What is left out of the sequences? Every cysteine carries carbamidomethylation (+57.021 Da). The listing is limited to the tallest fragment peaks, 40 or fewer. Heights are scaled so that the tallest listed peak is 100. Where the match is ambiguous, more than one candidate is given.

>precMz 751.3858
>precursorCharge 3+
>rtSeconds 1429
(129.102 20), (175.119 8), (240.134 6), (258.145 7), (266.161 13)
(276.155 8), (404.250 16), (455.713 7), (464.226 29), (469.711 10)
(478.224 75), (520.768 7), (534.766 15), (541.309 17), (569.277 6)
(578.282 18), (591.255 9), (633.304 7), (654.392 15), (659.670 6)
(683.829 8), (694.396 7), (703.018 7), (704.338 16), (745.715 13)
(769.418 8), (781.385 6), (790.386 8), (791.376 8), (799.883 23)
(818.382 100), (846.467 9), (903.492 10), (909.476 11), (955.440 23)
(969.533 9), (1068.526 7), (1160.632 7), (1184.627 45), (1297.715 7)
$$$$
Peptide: RMESSINHISQTVDIHKEK [0.99]
Molecular formula: C94H158N30O32S | Theoretical neutral mass: 2251.1379 Da | Mass error: -1.0 ppm | Share of listed intensity explained: 83% | Cleavages seen: 12 of 18 | Neutral mass: 2251.136 Da | Residues whose order the peaks leave open: R1-S5, T12-V13, E18-K19
Interpreted peaks: {"y1-H2O": 129.102, "y2-H2O": 258.145, "internal-HK": 266.161, "y2": 276.155, "y3": 404.250, "b8-NH3^2+": 469.711, "b8^2+": 478.224, "b9^2+": 534.766, "y4": 541.309, "b10-H2O^2+": 569.277, "b10^2+": 578.282, "b5": 591.255, "b11-H2O^2+": 633.304, "y5": 654.392, "b12-H2O^2+": 683.829, "b6": 704.338, "prec-NH3^3+": 745.715, "y6": 769.418, "a7": 790.386, "b14-NH3^2+": 791.376, "b14^2+": 799.883, "b7": 818.382, "y16-H2O^2+": 909.476, "b8": 955.440, "y8": 969.533, "b9": 1068.526, "y10": 1184.627, "y11": 1297.715}

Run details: This sample is of Homo sapiens origin. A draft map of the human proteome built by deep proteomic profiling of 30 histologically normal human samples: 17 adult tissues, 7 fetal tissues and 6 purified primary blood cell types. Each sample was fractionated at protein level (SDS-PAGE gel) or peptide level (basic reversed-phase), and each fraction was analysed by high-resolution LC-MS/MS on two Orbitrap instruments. Sample conditions: clinical group: histologically normal; time: fetal; material: testis; extract: basic reversed-phase peptide fractionation; method: basic reversed-phase fractionation, LTQ Orbitrap Elite; fraction: 01. Proteins were subjected to digestion with trypsin. Precursor fragmentation: HCD.